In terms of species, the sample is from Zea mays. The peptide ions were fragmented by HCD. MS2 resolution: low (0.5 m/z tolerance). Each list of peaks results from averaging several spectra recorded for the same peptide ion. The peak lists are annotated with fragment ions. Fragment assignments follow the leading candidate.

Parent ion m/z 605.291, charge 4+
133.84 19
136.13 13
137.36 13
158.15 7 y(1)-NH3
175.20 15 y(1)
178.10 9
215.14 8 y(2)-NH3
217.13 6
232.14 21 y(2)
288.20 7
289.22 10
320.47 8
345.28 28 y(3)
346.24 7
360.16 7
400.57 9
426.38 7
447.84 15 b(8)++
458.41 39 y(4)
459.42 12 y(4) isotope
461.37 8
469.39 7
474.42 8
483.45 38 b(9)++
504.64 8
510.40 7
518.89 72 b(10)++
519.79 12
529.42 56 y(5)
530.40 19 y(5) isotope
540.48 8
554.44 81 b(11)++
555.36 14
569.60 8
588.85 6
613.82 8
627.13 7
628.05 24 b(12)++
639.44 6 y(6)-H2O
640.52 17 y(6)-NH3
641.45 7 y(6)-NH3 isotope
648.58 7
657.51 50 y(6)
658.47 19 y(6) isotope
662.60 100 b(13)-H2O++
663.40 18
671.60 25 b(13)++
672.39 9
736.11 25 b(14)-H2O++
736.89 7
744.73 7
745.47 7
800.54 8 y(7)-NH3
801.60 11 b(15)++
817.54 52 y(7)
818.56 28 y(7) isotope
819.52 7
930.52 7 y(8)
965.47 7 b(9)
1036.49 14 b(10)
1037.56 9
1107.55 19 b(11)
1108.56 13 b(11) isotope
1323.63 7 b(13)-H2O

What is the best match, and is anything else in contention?
ADFGHHNDAAAFSFLC[Carbamidomethyl]QALLGR
Chance of being right: 99%

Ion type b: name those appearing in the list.
b8, b9, b10, b11, b12, b13 and b15.

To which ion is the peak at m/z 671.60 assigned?
Peak m/z 671.60 -> b(13)++: the first 13 residues (ADFGHHNDAAAFS), charge 2+.

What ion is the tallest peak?
Ion: b(13)-H2O++. m/z: 662.60. Corresponds to the first 13 residues (ADFGHHNDAAAFS), charge 2+ after loss of water.

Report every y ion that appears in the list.
y1, y2, y3, y4, y5, y6, y7 and y8.